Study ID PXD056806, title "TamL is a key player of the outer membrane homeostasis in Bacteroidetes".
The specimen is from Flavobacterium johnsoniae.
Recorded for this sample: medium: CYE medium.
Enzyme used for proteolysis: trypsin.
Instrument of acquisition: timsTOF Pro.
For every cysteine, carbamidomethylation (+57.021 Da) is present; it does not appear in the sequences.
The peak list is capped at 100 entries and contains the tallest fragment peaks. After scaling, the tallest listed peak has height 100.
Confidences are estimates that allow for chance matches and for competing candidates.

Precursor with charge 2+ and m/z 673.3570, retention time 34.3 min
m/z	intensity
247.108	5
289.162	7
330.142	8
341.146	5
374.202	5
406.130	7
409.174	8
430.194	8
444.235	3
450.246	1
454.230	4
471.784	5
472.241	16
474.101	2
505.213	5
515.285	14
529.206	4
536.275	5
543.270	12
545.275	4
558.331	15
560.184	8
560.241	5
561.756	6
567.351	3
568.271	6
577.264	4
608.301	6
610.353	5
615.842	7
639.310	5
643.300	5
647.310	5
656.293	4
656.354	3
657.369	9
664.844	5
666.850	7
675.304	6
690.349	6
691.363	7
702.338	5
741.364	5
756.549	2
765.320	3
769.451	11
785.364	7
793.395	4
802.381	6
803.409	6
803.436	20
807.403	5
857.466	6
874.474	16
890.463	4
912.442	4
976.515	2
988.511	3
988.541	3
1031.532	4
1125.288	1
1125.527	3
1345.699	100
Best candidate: DDKIALISSNNR
Probability correct: 0.99
Mods: none
Chemical formula: C55H96N18O21
Intensity explained: 52%
Cleavages seen: 7 of 11
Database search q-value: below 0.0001
Neutral mass: 1344.699 Da
Residues the ladder does not order: K3-I4, S8-N10, N11-R12
Fragment assignments: y(2) = 289.162 | b(3)-H2O = 341.146 | b(4)-H2O = 454.230 | b(4) = 472.241 | a(5) = 515.285 | b(5) = 543.270 | y(10)^2 = 558.331 | y(5)-NH3 = 560.241 | y(5) = 577.264 | y(11)^2 = 615.842 | b(6) = 656.354 | precursor-NH3^2 = 664.844 | y(6) = 690.349 | b(7) = 769.451 | y(7) = 803.436 | y(8) = 874.474 | precursor = 1345.699